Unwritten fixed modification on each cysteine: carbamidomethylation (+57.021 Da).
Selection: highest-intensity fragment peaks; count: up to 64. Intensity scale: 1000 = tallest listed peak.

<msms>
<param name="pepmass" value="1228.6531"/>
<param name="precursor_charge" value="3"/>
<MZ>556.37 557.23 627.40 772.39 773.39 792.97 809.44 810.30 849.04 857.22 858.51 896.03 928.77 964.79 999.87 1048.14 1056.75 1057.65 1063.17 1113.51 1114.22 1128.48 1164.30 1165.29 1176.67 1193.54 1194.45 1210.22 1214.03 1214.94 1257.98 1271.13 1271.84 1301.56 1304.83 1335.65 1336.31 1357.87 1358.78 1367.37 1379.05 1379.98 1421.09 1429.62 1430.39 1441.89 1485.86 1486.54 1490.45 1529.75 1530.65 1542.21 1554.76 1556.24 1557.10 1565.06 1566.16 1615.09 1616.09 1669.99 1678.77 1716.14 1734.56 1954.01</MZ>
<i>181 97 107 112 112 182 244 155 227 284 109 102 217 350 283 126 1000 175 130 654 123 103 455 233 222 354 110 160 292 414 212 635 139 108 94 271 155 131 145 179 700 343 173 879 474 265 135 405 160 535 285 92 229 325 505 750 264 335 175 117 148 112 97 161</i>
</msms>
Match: [+43.0058]-LTAQVASLTSELTTLNATIQQQDQELAGLKQQAK (0.70); alternatively something else (0.30)
Observed mass: 3682.937 Da
What each peak is: {"b5": 556.37, "b6": 627.40, "y7": 772.39, "y14²⁺": 792.97, "b8-H2O": 809.44, "b8-H2O 13C": 810.30, "y15²⁺": 857.22, "y18²⁺": 999.87, "y19²⁺": 1056.75, "y20²⁺": 1113.51, "y33³⁺": 1176.67, "y23²⁺": 1271.13, "y24²⁺": 1335.65, "b13": 1358.78, "y25²⁺": 1379.05, "y26²⁺": 1429.62, "b14-H2O": 1441.89, "y28²⁺": 1529.75, "b29²⁺": 1542.21, "b15-H2O": 1554.76, "y29²⁺": 1565.06, "y31²⁺": 1678.77, "b19-H2O": 1954.01}

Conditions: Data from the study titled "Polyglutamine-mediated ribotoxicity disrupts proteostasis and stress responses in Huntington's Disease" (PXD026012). Organisms in this study: Homo sapiens and Mus musculus. Sample conditions: method: CID, ion trap MS/MS peak list (MaxQuant). Enzymatic digestion was performed using trypsin. Fragment m/z values are accurate only to about 0.5.